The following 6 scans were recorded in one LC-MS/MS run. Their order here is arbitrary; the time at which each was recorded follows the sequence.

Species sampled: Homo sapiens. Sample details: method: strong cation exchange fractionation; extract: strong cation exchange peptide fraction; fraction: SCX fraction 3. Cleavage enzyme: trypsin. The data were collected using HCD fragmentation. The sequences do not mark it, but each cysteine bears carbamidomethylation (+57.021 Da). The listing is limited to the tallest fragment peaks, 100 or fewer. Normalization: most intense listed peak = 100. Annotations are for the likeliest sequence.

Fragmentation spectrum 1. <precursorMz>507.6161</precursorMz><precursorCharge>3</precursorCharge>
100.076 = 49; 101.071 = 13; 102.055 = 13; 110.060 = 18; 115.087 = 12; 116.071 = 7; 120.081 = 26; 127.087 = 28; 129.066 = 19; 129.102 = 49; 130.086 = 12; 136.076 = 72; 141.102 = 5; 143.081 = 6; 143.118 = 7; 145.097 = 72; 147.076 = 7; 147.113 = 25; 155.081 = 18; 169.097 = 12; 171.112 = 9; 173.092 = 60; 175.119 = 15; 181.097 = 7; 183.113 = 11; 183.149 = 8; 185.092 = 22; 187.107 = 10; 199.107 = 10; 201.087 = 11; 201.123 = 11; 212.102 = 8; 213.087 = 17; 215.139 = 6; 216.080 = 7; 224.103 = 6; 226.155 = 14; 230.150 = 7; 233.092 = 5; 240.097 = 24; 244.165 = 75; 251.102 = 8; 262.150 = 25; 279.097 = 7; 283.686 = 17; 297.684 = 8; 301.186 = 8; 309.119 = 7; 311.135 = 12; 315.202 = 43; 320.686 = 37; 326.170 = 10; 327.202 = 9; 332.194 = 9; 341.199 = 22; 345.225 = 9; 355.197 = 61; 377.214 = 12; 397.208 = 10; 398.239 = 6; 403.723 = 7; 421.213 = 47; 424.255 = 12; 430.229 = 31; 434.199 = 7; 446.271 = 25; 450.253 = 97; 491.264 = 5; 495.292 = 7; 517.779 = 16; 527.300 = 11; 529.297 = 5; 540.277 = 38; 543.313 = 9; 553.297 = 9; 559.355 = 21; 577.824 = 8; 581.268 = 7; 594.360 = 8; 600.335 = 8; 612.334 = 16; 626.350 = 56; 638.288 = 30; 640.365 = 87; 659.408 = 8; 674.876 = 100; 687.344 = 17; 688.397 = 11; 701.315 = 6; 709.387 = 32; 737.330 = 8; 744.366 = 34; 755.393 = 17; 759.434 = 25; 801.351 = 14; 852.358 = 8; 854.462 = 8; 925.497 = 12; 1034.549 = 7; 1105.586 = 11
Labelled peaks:
129.102  y1-H2O
130.086  y1-NH3
145.097  a2
147.113  y1
155.081  b2-H2O
173.092  b2
226.155  y2-H2O
244.165  y2
301.186  TKA internal
315.202  y3
320.686  y6++
326.170  DPI internal
327.202  PTK internal
397.208  TPPT internal
398.239  PTKA internal
424.255  PPTK internal
430.229  y4
450.253  y13+++
495.292  PPTKA internal
527.300  y10++
543.313  y5
577.824  y11++
594.360  PPTKAV internal
612.334  PTKAVD internal
626.350  y12++
640.365  y6
674.876  y13++
755.393  y7
854.462  y8
925.497  y9
What it could be:
  ATPPTKAVDPIDAPK - very high, 99%
Retention time: 33.9 min

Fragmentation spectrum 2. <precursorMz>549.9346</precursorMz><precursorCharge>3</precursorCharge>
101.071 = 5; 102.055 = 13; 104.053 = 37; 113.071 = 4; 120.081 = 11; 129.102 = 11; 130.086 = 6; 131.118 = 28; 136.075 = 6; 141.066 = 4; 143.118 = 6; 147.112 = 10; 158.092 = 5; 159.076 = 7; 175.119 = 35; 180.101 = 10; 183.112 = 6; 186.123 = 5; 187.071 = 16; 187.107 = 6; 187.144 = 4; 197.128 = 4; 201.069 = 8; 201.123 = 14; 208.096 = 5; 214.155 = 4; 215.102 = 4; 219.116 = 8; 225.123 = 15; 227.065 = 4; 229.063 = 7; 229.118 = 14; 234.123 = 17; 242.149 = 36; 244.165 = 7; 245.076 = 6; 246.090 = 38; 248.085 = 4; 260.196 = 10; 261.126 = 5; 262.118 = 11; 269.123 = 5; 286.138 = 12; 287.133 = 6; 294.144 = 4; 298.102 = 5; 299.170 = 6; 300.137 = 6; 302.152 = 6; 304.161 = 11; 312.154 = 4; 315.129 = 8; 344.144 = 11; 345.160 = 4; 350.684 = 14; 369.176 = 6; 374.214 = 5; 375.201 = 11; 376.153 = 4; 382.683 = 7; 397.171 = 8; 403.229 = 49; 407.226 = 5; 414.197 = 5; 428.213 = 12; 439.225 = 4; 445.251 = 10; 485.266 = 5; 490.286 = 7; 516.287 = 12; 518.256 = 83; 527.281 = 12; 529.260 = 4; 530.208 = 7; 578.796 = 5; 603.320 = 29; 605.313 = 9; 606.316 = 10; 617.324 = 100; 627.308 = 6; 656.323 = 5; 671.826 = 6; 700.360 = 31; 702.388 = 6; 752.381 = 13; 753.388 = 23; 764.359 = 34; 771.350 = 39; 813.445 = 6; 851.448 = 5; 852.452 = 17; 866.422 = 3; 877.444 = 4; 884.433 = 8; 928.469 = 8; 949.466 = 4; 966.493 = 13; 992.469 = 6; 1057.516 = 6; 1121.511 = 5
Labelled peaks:
101.071  Imm-Q
102.055  Imm-E
104.053  Imm-M
158.092  y1-NH3
159.076  GE-CO internal
175.119  y1
187.071  GE internal
187.107  VD-CO internal
201.123  EV-CO internal
214.155  a2
215.102  VD internal
225.123  b2-NH3
227.065  ED-H2O internal
229.118  EV internal
242.149  b2
245.076  ED internal
261.126  LM[+15.9949] internal
286.138  GEV internal
287.133  y2-NH3
299.170  b3
304.161  y2
315.129  QGE internal
344.144  VED internal
350.684  y6-CH4SO++
376.153  DLM[+15.9949] internal
382.683  y6++
403.229  y3
407.226  y7-CH4SO++
414.197  QGEV internal
428.213  b4
439.225  y7++
518.256  y4
527.281  b5
617.324  y5
656.323  b6
700.360  y6-CH4SO
764.359  y6
771.350  b7
813.445  y7-CH4SO
866.422  b8-H2O
877.444  y7
884.433  b8
928.469  y8-CH4SO
992.469  y8
1057.516  y9-CH4SO
1121.511  y9
What it could be:
  LQGEVEDLM[+15.9949]VDVER - very high, 99%
Retention time: 75.9 min

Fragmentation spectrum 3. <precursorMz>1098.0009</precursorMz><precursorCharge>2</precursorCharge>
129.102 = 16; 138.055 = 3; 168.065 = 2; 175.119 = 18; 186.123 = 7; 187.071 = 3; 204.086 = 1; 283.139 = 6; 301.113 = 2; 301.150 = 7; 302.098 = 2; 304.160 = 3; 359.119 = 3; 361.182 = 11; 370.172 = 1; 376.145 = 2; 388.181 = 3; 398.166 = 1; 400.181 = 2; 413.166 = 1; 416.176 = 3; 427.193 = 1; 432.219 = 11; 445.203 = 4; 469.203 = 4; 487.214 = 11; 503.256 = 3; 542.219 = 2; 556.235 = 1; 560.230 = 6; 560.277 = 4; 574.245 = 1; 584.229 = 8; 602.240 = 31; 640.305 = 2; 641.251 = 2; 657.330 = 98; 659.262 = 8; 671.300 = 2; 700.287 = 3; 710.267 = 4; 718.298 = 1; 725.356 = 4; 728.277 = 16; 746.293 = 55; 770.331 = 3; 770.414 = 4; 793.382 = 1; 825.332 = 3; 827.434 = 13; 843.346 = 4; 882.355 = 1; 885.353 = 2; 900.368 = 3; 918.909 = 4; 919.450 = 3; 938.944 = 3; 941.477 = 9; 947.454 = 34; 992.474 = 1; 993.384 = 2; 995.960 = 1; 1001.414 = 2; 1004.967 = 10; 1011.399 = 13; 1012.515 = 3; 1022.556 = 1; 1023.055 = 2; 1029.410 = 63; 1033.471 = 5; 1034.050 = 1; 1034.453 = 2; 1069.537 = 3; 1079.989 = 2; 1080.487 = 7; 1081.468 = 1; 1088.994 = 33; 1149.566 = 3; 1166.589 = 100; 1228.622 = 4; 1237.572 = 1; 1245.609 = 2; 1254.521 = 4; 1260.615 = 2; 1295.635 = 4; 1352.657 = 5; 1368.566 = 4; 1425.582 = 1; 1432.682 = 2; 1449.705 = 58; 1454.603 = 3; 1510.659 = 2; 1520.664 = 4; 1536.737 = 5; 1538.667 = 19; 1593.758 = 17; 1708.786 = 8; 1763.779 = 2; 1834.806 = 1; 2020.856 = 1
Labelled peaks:
175.119  y1
186.123  GK internal
187.071  b2
301.150  DGK internal
302.098  b3
304.160  y2
359.119  b4
361.182  y3
388.181  KDGS internal
416.176  DGKD internal
432.219  y4
469.203  b5-H2O
487.214  b5
503.256  y5
560.277  y6
574.245  a6
584.229  b6-H2O
602.240  b6
640.305  y7-NH3
641.251  b7-H2O
657.330  y7
659.262  b7
718.298  a8
725.356  y16++
728.277  b8-H2O
746.293  b8
770.414  y8
825.332  b9-H2O
827.434  y9
843.346  b9
882.355  b10-H2O
900.368  b10
938.944  y21-NH3++
941.477  y10
947.454  y21++
995.960  y22-H2O++
1001.414  a11
1004.967  y22++
1011.399  b11-H2O
1012.515  y11
1029.410  b11
1069.537  y12
1088.994  precursor-H2O++
1149.566  y13-NH3
1166.589  y13
1254.521  b14
1295.635  y14
1352.657  y15
1368.566  b15
1425.582  b16
1432.682  y16-NH3
1449.705  y16
1520.664  b17-H2O
1536.737  y17
1538.667  b17
1593.758  y18
1708.786  y19
1763.779  b20
1834.806  b21
What it could be:
  GEDGKDGSPGEPGANGLPGAAGER - very high, 99%
Retention time: 29.5 min

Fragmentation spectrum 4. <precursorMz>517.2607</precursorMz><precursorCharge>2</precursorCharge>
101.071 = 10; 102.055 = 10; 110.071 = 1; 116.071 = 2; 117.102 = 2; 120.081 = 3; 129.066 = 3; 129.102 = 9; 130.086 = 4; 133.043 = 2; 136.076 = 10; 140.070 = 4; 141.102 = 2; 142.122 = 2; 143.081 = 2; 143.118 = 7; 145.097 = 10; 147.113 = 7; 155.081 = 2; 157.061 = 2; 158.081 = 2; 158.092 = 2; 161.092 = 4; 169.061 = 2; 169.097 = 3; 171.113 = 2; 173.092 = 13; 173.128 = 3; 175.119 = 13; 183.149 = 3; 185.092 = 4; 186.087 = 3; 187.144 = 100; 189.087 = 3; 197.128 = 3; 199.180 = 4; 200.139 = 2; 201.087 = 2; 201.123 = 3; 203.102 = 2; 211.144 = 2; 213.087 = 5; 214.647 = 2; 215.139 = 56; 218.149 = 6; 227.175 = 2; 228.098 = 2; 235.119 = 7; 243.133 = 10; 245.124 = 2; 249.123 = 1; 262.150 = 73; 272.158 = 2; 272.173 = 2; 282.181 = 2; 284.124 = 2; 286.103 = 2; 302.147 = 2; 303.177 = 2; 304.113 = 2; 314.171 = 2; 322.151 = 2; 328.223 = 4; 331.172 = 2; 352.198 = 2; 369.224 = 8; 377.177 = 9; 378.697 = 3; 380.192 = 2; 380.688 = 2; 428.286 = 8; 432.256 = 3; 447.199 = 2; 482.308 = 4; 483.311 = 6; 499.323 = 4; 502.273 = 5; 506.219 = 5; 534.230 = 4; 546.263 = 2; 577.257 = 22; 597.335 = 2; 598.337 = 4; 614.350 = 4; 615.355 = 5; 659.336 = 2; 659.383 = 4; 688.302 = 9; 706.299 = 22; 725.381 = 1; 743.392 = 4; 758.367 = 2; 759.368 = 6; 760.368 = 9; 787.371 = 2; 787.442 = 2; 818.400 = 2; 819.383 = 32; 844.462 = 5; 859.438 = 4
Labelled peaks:
102.055  Imm-E
158.092  y1-NH3
173.092  EA-CO internal
175.119  y1
187.144  a2
197.128  b2-H2O
199.180  LL-CO internal
201.087  EA internal
215.139  b2
227.175  LL internal
243.133  LE internal
245.124  y2-NH3
262.150  y2
314.171  LEA internal
328.223  b3
377.177  y3
506.219  y4
577.257  y5
706.299  y6
819.383  y7
What it could be:
  TLLEAEN[+0.9840]SR - very high, 99%
Probable second peptide in the scan: ETPHSPGVEDAPIAK [z=3] - y1 147.113, y2 218.149, y4 428.286, y5 499.323, y6 614.350, y7 743.392
Retention time: 30.1 min

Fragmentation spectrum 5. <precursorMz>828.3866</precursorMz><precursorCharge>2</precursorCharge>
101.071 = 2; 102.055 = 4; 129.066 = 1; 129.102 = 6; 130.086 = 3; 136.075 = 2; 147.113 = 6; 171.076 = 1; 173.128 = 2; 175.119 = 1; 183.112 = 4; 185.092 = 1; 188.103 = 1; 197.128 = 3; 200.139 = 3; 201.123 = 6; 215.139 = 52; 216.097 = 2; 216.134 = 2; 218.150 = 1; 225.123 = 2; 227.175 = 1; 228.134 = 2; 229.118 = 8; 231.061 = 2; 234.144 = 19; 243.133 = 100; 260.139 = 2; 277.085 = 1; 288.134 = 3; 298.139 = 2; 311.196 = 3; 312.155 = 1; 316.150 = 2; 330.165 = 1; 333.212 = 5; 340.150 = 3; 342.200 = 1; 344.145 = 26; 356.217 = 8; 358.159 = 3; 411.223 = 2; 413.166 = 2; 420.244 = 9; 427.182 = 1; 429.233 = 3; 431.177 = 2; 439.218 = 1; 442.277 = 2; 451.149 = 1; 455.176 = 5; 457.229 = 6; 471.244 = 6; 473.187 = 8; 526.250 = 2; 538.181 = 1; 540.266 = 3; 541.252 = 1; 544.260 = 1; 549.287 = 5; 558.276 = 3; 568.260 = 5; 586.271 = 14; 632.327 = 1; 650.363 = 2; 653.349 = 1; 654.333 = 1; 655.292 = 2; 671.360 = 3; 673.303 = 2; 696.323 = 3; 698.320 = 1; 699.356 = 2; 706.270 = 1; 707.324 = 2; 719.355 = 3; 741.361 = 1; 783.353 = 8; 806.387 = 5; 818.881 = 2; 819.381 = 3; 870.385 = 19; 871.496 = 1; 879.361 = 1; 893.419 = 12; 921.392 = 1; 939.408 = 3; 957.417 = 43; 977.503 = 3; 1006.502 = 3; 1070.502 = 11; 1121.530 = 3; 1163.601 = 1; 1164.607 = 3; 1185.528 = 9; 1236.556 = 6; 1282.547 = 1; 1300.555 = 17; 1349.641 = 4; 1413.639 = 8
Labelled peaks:
102.055  Imm-E
129.102  y1-H2O
130.086  y1-NH3
147.113  y1
173.128  LS-CO internal
183.112  LS-H2O internal
201.123  LS internal
215.139  a2
216.134  y2-H2O
225.123  b2-H2O
229.118  ID internal
231.061  DD internal
234.144  y2
243.133  b2
277.085  M[+15.9949]E internal
298.139  DLS-H2O internal
316.150  DLS internal
333.212  y3
340.150  EID-H2O internal
344.145  IDD internal
356.217  b3
358.159  EID internal
420.244  y4
427.182  y8-NH3++
431.177  DDLS internal
451.149  SSM[+15.9949]E internal
457.229  IDDL internal
471.244  b4
473.187  EIDD internal
549.287  y5
558.276  a5
568.260  b5-H2O
586.271  b5
632.327  y6-CH4SO
671.360  a6
696.323  y6
698.320  y13-H2O++
699.356  b6
707.324  y13++
719.355  y7-CH4SO
783.353  y7
806.387  y8-CH4SO
819.381  precursor-H2O++
870.385  y8
893.419  y9-CH4SO
939.408  y9-H2O
957.417  y9
1006.502  y10-CH4SO
1070.502  y10
1121.530  y11-CH4SO
1185.528  y11
1236.556  y12-CH4SO
1282.547  y12-H2O
1300.555  y12
1349.641  y13-CH4SO
1413.639  y13
What it could be:
  LEIDDLSSSM[+15.9949]ESVSK - very high, 99%
Retention time: 60.2 min

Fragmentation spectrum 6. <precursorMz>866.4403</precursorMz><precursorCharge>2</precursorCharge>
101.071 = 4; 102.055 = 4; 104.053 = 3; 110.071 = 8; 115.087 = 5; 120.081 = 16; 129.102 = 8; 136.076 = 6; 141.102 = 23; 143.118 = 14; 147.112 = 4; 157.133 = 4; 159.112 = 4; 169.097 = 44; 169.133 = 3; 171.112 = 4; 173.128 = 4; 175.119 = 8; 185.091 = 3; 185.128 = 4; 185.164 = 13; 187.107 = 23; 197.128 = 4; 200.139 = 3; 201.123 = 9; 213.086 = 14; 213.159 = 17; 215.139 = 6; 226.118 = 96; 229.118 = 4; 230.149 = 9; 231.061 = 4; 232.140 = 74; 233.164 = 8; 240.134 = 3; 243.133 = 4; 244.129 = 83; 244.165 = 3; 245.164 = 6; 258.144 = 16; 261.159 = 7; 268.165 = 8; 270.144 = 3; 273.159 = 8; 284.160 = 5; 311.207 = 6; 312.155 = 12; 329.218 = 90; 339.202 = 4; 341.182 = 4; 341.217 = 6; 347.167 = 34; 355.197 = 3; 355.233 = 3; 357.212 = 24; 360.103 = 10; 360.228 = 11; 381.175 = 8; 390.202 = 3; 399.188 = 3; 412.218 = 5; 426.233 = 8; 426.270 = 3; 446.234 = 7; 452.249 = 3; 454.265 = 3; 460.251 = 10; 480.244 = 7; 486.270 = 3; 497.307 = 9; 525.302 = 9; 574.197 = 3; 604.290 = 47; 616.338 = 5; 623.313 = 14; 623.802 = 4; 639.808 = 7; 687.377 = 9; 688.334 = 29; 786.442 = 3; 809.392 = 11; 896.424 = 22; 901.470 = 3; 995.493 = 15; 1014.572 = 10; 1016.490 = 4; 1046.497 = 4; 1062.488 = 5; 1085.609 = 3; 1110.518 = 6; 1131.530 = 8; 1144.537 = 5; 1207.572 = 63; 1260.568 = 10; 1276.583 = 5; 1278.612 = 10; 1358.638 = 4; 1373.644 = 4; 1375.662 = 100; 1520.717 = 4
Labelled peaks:
136.076  Imm-Y
143.118  GL-CO internal
159.112  a2
169.097  b2-H2O
171.112  GL internal
175.119  y1
185.091  PD-CO internal
187.107  b2
201.123  LN[+0.9840]-CO internal
213.086  PD internal
226.118  b3-H2O
229.118  LN[+0.9840] internal
232.140  y2
240.134  SGL-H2O internal
244.129  b3
258.144  SGL internal
268.165  GLP internal
312.155  PDV internal
329.218  a4
339.202  b4-H2O
347.167  y3
355.197  SGLP internal
357.212  b4
381.175  PAPD internal
399.188  PDVS internal
426.270  a5
454.265  b5
460.251  y4
480.244  PAPDV internal
497.307  a6
525.302  b6
604.290  y10++
623.313  y5
639.808  y11++
688.334  y12++
809.392  y6
896.424  y7
995.493  y8
1110.518  y9
1207.572  y10
1278.612  y11
1358.638  y12-NH3
1375.662  y12
What it could be:
  VSGLPAPDVSWYLN[+0.9840]GR - very high, 99%
Retention time: 127.4 min